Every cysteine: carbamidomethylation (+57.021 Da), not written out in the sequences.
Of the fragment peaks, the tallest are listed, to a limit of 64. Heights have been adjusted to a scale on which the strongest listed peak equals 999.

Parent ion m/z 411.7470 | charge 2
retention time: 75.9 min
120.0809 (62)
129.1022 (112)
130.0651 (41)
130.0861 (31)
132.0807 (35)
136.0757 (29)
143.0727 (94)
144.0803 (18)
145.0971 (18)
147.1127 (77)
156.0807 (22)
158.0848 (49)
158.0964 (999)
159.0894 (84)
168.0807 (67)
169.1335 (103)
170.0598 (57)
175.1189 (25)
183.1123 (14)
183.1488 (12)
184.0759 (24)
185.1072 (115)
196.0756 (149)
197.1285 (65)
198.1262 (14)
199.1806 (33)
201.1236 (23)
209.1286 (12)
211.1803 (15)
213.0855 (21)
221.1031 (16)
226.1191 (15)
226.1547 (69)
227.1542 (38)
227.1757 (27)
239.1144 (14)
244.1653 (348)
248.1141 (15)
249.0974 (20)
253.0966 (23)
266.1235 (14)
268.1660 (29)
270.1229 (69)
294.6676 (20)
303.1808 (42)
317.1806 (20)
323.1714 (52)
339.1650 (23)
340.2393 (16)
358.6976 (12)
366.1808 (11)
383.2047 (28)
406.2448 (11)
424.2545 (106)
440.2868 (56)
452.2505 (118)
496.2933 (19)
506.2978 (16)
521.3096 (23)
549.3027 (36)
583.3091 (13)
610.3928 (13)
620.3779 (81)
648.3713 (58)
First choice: (+26)-WGIPVPK, probability 0.75; other, probability 0.25
Precursor neutral mass: 821.479 Da
Peak annotations:
120.0809 (62) ?
129.1022 (112) y1-H2O
130.0651 (41) ?
130.0861 (31) y1-NH3
132.0807 (35) ?
136.0757 (29) ?
143.0727 (94) ?
144.0803 (18) ?
145.0971 (18) ?
147.1127 (77) y1
156.0807 (22) ?
158.0848 (49) ?
158.0964 (999) ?
159.0894 (84) imm W
168.0807 (67) ?
169.1335 (103) ?
170.0598 (57) ?
175.1189 (25) ?
183.1123 (14) ?
183.1488 (12) ?
184.0759 (24) ?
185.1072 (115) a1
196.0756 (149) ?
197.1285 (65) ?
198.1262 (14) ?
199.1806 (33) ?
201.1236 (23) ?
209.1286 (12) ?
211.1803 (15) ?
213.0855 (21) ?
221.1031 (16) ?
226.1191 (15) ?
226.1547 (69) y2-H2O
227.1542 (38) ?
227.1757 (27) ?
239.1144 (14) ?
244.1653 (348) y2
248.1141 (15) ?
249.0974 (20) ?
253.0966 (23) ?
266.1235 (14) ?
268.1660 (29) internal GIP
270.1229 (69) b2
294.6676 (20) ?
303.1808 (42) ?
317.1806 (20) ?
323.1714 (52) ?
339.1650 (23) ?
340.2393 (16) ?
358.6976 (12) ?
366.1808 (11) ?
383.2047 (28) b3
406.2448 (11) ?
424.2545 (106) ?
440.2868 (56) y4
452.2505 (118) ?
496.2933 (19) ?
506.2978 (16) ?
521.3096 (23) ?
549.3027 (36) ?
583.3091 (13) ?
610.3928 (13) y6
620.3779 (81) ?
648.3713 (58) ?

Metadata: The sample was prepared from Treponema denticola ATCC 35405. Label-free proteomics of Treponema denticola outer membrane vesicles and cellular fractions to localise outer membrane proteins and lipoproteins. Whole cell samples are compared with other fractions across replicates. Experimental condition: strain: ATCC 35405. Proteins were proteolysed with trypsin. What were the spectra measured on? Q Exactive.